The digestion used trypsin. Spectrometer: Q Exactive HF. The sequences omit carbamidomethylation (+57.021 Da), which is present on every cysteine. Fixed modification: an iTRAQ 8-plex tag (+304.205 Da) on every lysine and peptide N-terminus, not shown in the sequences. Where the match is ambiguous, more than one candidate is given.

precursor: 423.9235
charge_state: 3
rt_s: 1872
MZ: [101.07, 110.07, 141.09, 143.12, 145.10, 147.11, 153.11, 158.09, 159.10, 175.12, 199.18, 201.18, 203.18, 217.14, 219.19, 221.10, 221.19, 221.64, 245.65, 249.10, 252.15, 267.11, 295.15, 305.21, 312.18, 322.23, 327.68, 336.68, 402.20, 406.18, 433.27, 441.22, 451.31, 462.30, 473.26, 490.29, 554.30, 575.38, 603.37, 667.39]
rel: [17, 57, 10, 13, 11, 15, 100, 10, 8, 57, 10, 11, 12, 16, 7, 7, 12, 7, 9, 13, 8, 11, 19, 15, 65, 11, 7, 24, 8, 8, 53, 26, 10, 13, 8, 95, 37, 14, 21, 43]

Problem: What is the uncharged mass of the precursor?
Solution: 1268.749 Da, where the mass equals 3 times (m/z − 1.00728).

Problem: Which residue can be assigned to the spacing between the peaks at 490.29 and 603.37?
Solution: The gap is 113.08, which matches leucine or isoleucine (L/I), residue mass 113.08.

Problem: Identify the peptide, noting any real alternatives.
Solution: QGILLEHR
Certainty: 99%

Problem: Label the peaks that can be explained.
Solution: 175.12 -> y1+ | 312.18 -> y2+ | 441.22 -> y3+ | 554.30 -> y4+ | 667.39 -> y5+ | 433.27 -> b1+ | 490.29 -> b2+ | 603.37 -> b3+ | 158.09 -> y1-NH3+ | 295.15 -> y2-NH3+ | 473.26 -> b2-NH3+ | 462.30 -> a2+ | 575.38 -> a3+ | 249.10 -> internal EH-H2O | 267.11 -> internal EH | 101.07 -> imm(Q) | 110.07 -> imm(H)

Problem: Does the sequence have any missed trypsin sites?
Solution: No.